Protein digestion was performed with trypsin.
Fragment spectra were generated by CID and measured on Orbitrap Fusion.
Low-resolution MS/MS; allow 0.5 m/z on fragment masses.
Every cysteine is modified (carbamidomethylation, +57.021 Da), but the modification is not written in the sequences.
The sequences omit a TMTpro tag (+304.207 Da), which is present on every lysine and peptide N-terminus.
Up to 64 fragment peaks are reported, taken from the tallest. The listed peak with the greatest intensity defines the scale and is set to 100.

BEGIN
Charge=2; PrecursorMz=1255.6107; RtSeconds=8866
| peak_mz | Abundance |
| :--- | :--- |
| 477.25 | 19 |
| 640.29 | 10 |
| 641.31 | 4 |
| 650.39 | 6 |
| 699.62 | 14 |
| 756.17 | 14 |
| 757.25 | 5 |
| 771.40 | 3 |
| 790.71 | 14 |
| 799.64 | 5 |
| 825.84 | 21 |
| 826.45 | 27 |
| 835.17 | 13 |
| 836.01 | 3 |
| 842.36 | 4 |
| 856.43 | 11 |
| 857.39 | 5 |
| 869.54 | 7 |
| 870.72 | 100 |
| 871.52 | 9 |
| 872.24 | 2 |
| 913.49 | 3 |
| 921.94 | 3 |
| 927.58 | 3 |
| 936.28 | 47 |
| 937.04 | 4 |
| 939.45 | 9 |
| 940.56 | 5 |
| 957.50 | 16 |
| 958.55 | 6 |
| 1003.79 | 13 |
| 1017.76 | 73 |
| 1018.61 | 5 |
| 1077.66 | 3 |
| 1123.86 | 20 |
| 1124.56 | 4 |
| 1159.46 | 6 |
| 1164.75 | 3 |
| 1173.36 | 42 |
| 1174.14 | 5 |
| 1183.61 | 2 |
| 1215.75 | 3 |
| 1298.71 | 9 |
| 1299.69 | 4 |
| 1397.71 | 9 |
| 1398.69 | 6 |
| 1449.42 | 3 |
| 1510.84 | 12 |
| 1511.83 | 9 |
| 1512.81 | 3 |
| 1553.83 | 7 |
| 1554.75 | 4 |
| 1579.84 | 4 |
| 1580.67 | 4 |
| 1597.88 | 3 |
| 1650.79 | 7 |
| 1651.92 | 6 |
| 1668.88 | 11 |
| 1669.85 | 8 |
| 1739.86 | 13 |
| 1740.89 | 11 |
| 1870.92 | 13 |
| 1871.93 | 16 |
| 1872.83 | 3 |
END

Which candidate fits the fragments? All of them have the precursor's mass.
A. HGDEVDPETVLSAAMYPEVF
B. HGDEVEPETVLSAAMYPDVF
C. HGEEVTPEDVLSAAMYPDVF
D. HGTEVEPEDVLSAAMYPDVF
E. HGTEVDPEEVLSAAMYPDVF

The answer is C. Series b and y, matched ions: 9 for A, 21 for B, 26 for C, 24 for D and 21 for E.

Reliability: 0.99
Peak labels: 477.25: y4, 640.29: y5, 641.31: y5 isotope, 699.62: b10(2+), 756.17: b11(2+), 771.40: y6, 835.17: b13(2+), 842.36: y7, 856.43: b5, 857.39: b5 isotope, 870.72: b14(2+), 913.49: y8, 936.28: b15(2+), 939.45: b6-H2O, 940.56: b6-H2O isotope, 957.50: b6, 958.55: b6 isotope, 1017.76: b16(2+), 1173.36: b19(2+), 1183.61: b8, 1298.71: b9, 1299.69: b9 isotope, 1397.71: b10, 1398.69: b10 isotope, 1510.84: b11, 1511.83: b11 isotope, 1553.83: y14, 1554.75: y14 isotope, 1579.84: b12-H2O, 1597.88: b12, 1650.79: b13-H2O, 1651.92: b13-H2O isotope, 1668.88: b13, 1669.85: b13 isotope, 1739.86: b14, 1740.89: b14 isotope, 1870.92: b15, 1871.93: b15 isotope